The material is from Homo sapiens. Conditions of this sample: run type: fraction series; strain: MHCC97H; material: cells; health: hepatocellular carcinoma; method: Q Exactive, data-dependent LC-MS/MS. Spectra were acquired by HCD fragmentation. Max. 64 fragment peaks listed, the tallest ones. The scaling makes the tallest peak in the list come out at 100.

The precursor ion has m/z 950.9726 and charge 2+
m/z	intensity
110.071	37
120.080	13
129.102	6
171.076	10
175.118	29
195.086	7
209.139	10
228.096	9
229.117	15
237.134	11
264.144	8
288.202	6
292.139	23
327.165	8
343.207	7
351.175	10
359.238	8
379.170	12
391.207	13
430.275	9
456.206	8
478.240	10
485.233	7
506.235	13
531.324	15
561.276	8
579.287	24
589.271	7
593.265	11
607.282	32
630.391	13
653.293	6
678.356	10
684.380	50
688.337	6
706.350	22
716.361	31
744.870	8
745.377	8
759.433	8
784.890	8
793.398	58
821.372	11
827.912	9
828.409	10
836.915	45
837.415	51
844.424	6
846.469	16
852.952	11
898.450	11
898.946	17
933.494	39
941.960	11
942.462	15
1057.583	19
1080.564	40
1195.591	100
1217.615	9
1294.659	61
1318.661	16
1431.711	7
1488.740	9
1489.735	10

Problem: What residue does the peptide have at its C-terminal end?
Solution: R, arginine.

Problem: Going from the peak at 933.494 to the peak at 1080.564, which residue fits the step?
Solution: Delta = 147.070; match: phenylalanine (F) (residue mass 147.068).

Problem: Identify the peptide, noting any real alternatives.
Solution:
  IDSPGHVDFSSEVTAALR	very high, 99%

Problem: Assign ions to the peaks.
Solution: 175.118 -> y1, 288.202 -> y2, 359.238 -> y3, 430.275 -> y4, 531.324 -> y5, 630.391 -> y6, 759.433 -> y7, 846.469 -> y8, 933.494 -> y9, 1080.564 -> y10, 1195.591 -> y11, 1294.659 -> y12, 1431.711 -> y13, 716.361 -> y13++, 1488.740 -> y14, 744.870 -> y14++, 793.398 -> y15++, 836.915 -> y16++, 229.117 -> b2, 607.282 -> b6, 706.350 -> b7, 821.372 -> b8, 784.890 -> y15-NH3++, 827.912 -> y16-H2O++, 828.409 -> y16-NH3++, 589.271 -> b6-H2O, 688.337 -> b7-H2O, 579.287 -> a6, 678.356 -> a7, 941.960 -> precursor-H2O++, 942.462 -> precursor-NH3++, 195.086 -> GH internal, 209.139 -> HV-CO internal, 237.134 -> HV internal, 292.139 -> PGH internal, 379.170 -> SPGH internal, 391.207 -> PGHV internal, 506.235 -> PGHVD internal, 110.071 -> H immonium, 120.080 -> F immonium, 745.377 -> y14++ 13C, 837.415 -> y16++ 13C, 1489.735 -> y14 13C